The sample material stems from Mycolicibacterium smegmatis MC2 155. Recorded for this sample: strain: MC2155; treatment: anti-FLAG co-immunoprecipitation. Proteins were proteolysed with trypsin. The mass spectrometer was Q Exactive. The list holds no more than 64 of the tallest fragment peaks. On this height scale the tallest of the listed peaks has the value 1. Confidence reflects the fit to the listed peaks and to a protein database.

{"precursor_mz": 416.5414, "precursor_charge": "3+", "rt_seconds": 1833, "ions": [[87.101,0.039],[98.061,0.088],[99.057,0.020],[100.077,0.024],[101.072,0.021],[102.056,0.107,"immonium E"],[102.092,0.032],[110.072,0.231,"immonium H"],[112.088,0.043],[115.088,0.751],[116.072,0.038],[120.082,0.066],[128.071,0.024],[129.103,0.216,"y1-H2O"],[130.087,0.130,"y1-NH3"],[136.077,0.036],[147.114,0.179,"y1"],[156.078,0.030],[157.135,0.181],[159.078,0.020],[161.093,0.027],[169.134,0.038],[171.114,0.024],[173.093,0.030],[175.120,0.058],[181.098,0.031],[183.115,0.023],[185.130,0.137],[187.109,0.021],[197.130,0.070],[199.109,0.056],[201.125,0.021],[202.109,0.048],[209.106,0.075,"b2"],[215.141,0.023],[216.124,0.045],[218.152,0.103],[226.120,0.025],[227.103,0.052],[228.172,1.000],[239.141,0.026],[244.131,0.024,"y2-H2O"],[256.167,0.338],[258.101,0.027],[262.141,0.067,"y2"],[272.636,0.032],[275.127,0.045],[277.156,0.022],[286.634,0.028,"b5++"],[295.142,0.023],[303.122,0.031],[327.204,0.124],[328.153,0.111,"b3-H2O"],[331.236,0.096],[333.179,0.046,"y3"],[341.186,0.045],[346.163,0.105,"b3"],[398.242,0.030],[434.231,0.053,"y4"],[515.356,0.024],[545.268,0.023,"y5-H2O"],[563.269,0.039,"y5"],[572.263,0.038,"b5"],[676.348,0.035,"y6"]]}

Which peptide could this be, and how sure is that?
1. AHHPELETADK | 0.99

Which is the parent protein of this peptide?
Cytochrome c oxidase subunit 1 (ctaD, I7G2W4), residues 72 to 82.

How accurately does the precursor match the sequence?
Since the calculated m/z is 416.5387, the error works out to +6.5 ppm.